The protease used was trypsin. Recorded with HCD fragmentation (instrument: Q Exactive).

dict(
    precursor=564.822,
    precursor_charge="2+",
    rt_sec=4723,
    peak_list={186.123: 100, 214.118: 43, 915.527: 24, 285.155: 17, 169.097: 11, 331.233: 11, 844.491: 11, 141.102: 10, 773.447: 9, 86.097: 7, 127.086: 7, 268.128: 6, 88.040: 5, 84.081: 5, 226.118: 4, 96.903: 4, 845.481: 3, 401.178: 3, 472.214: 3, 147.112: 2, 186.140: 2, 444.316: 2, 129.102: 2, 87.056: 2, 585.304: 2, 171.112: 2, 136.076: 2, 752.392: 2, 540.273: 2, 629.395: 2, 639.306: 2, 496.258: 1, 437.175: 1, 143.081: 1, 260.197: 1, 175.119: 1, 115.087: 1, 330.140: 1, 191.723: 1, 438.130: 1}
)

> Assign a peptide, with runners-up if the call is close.
NVAAGSNAIALK
Confidence in the match: 99%

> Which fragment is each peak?
ion	m/z
imm(K-NH3)	84.081
imm(L/I)	86.097
a1	87.056
internal AA-CO	115.087
y1-H2O	129.102
internal AA	143.081
y1	147.112
internal VA	171.112
a2	186.123
b2	214.118
y2	260.197
b3-NH3	268.128
b3	285.155
internal AGSN	330.140
y3	331.233
y4	444.316
y6	629.395
y8	773.447
y9	844.491
y10	915.527

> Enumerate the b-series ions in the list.
b2 and b3.

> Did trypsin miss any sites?
It has none.

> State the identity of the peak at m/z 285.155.
Ion: b3. m/z: 285.155. Corresponds to the first 3 residues (NVA), charge 1+.